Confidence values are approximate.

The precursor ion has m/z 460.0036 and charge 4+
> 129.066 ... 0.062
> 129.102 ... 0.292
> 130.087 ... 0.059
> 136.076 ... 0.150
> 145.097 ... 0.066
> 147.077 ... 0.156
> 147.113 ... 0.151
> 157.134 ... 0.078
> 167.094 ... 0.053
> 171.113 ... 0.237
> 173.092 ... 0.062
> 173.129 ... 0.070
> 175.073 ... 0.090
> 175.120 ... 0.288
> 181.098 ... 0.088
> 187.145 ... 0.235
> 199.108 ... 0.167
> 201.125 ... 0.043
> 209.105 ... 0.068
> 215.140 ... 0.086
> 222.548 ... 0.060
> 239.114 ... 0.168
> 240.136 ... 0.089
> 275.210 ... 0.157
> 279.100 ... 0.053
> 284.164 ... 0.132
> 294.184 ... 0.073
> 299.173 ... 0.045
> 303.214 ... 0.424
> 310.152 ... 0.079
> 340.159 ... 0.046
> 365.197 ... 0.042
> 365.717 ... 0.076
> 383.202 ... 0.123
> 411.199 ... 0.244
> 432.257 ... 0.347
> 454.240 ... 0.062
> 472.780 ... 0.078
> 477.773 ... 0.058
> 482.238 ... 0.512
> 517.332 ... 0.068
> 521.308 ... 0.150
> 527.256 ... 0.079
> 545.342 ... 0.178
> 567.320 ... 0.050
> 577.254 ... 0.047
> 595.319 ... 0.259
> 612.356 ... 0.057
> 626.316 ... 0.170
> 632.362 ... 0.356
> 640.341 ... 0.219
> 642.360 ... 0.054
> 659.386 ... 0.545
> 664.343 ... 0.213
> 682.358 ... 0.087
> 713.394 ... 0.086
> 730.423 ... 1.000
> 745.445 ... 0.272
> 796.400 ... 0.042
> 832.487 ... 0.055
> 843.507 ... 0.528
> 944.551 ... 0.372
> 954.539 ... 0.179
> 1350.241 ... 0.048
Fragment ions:
ion	m/z
a2+	145.097
int PT-CO	171.113
b2+	173.092
int IS-CO	173.129
y1+	175.120
int PT-H2O	181.098
int TL-CO	187.145
int PT	199.108
int IS	201.125
int HA	209.105
int TL	215.140
int TH	239.114
int LAN	299.173
y2+	303.214
int THA	310.152
y6++	365.717
a4+	383.202
b4+	411.199
y3+	432.257
a5+	454.240
y8++	472.780
b5+	482.238
y9++	521.308
y4+	545.342
b6+	595.319
y5-NH3+	642.360
y5+	659.386
b7-H2O+	664.343
b7+	682.358
y6-NH3+	713.394
y6+	730.423
b8+	796.400
y7+	843.507
y8+	944.551
Likeliest peptide: ATTHAISNPTLANIEKR - 0.99
Modifications: none
Molecular formula: C78H133N25O26
Calculated monoisotopic mass: 1835.9854 Da
Error: -0.0 ppm
Share of listed intensity explained: 68%
Bonds covered: 14 of 16
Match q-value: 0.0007
Cleavage: one end was not made by the enzyme

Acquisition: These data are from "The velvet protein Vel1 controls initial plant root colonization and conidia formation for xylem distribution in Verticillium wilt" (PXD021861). Taxonomy: Verticillium dahliae JR2. Proteolysis: trypsin. Measured on Q Exactive HF. Fragment peaks have been charge-reduced to 1+ wherever their charge could be determined.